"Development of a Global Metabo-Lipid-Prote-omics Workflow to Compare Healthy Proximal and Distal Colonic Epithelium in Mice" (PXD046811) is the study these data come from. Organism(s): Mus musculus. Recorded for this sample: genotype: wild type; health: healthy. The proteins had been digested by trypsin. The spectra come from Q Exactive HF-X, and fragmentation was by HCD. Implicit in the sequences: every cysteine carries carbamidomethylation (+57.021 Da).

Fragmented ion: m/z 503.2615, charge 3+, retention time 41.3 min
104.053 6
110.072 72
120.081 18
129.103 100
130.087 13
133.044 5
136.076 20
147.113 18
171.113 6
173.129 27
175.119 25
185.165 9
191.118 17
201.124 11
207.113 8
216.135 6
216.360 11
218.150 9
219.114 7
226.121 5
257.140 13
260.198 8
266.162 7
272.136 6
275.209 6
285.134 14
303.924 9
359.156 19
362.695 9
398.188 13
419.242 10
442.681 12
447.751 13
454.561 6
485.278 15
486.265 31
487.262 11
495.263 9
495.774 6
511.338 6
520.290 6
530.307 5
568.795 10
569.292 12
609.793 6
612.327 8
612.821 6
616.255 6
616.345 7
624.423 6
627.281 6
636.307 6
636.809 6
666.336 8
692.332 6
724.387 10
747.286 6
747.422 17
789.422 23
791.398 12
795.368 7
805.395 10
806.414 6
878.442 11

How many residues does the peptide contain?
12 residues in total.

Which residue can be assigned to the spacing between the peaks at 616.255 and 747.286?
For a gap of 131.031, the match is methionine (M), with residue mass 131.040.

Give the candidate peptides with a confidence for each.
1. HFAMEMHIVHKK	firm

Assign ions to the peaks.
104.053: M immonium, 110.072: H immonium, 120.081: F immonium, 129.103: y1-18, 130.087: y1-17, 147.113: y1, 257.140: a2, 275.209: y2, 285.134: b2, 442.681: b7^2, 511.338: y4, 612.327: y10^2, 616.255: b5, 624.423: y5, 747.286: b6

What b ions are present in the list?
b2, b5, b6 and b7.

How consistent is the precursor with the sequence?
The theoretical value, m/z 503.2602, yields a relative error of +2.6 ppm.

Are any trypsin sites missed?
1 skipped, after K11.

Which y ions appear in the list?
y1, y2, y4, y5 and y10.